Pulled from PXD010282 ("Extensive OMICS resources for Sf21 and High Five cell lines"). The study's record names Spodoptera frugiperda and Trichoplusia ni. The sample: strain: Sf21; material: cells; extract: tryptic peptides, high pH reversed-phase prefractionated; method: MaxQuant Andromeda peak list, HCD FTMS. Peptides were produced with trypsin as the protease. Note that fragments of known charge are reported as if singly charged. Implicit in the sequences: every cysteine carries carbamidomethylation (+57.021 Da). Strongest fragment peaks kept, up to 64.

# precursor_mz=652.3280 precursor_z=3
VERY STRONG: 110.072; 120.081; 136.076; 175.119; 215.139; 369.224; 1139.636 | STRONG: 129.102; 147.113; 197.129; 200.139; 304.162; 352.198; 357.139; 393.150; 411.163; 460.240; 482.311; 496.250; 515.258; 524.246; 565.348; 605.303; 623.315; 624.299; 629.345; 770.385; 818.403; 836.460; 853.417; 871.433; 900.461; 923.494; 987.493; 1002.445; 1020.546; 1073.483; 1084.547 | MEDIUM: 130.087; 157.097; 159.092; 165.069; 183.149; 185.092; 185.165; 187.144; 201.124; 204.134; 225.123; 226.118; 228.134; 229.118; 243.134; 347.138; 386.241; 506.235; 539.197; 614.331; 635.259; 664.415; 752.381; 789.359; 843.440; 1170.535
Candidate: ESGHLVFTPSGDVM[+15.9949]LPPR
Confidence in the match: 0.99
Chemical formula: C86H135N23O27S | Error: +0.2 ppm | Backbone bonds with an ion: 12 of 17 | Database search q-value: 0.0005 | Residues the ladder does not order: E1-H4, D12-V13
Labelled peaks:
immonium H	110.072
immonium F	120.081
y1	175.119
y3-NH3	352.198
internal-PSGD	357.139
y3	369.224
b4-H2O	393.150
b4	411.163
y4	482.311
a5	496.250
b5-H2O	506.235
b5	524.246
y5-CH4SO	565.348
b6-H2O	605.303
b6	623.315
y5	629.345
y6-CH4SO	664.415
b7	770.385
y8-CH4SO	836.460
y7	843.440
b8-H2O	853.417
b8	871.433
y8	900.461
y9-CH4SO	923.494
y9	987.493
y10-CH4SO	1020.546
y10	1084.547